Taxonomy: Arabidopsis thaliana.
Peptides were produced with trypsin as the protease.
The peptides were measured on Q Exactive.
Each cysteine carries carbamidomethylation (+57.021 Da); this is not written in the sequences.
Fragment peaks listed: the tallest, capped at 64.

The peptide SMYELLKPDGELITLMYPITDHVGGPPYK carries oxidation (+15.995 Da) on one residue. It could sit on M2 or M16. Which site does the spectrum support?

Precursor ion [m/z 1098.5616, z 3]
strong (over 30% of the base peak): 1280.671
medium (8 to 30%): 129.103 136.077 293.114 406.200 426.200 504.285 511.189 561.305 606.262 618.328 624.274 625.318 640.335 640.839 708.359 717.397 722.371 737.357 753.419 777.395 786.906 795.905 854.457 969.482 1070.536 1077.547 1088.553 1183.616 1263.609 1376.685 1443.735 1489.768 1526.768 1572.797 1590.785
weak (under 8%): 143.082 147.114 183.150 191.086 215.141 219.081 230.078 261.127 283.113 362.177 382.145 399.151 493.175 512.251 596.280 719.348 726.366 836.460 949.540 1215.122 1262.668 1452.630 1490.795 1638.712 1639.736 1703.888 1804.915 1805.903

A fit to b4 at 511.189, b5 at 624.274 and b11 at 1263.609 is obtained with M16 and not with M2. The site is M16, and the peptide is written SMYELLKPDGELITLM(+15.99)YPITDHVGGPPYK.

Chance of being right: 99%
Ion assignments: y1-H2O 129.103, immonium Y 136.077, y1 147.114, a2 191.086, internal IT 215.141, b2 219.081, internal LM(+15.99) 261.127, internal YE 293.114, internal TLM(+15.99) 362.177, b3 382.145, internal PDGE 399.151, internal YEL 406.200, b4-H2O 493.175, y4 504.285, b4 511.189, y5 561.305, a5 596.280, b5-H2O 606.262, y6 618.328, b5 624.274, y12++ 640.839, y7 717.397, b6-H2O 719.348, y13++ 722.371, b6 737.357, b14-H2O++ 786.906, b14++ 795.905, y8 854.457, y9 969.482, y10 1070.536, y11 1183.616, y22++ 1215.122, y12-H2O 1262.668, b11 1263.609, y12 1280.671, b12 1376.685, y13 1443.735, b13 1489.768, y14-CH4SO 1526.768, b14-H2O 1572.797, y14 1590.785, b15 1703.888, y16 1804.915, y16 iso1 1805.903